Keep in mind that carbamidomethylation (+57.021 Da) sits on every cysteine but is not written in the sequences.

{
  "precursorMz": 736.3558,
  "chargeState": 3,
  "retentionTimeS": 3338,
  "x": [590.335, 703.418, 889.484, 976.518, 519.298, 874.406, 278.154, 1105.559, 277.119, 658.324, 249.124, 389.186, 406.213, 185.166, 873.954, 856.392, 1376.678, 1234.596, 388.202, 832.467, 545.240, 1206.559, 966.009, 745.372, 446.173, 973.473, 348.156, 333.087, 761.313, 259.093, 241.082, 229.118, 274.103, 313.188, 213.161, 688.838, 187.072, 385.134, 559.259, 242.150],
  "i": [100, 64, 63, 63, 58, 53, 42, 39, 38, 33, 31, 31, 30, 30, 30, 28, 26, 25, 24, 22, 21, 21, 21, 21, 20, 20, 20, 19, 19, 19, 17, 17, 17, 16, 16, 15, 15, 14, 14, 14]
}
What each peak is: [(278.154, "y2 +MK"), (406.213, "y3 +Q"), (519.298, "y4 +L"), (590.335, "y5 +A"), (703.418, "y6 +I"), (832.467, "y7 +E"), (889.484, "y8 +G"), (976.518, "y9 +S"), (1105.559, "y10 +E"), (1234.596, "y11 +E"), (213.161, "b2 +LV"), (545.240, "b5 +DCG"), (658.324, "b6 +L"), (874.406, "b8 +SE"), (973.473, "b9 +V"), (388.202, "y3-18"), (389.186, "y3-17"), (856.392, "b8-18"), (185.166, "a2"), (187.072, "internal GE"), (229.118, "internal EV"), (241.082, "internal EE-18"), (242.150, "internal LQ"), (259.093, "internal EE"), (274.103, "internal ESG"), (313.188, "internal ALQ"), (333.087, "internal DCG"), (446.173, "internal DCGL")]
Top hit: LVDCGLSEVEESGEIALQMK
Estimated probability: 99%
Mods: only the fixed ones
Backbone bonds with an ion: 14 of 19
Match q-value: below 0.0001
Source protein: Branched-chain-amino-acid aminotransferase (FUG_LOCUS187972, A0A2H3FCL3)
Taxon: Gibberella zeae
Neutral mass: 2206.046 Da
Stretches of unproven order: L1-V2, D3-G5, S7-E8, M19-K20

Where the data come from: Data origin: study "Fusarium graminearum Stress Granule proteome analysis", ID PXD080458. This one is from Fusarium graminearum. Sample conditions: extract: stress granule-enriched fraction. Protease: trypsin. Acquisition instrument: Q Exactive.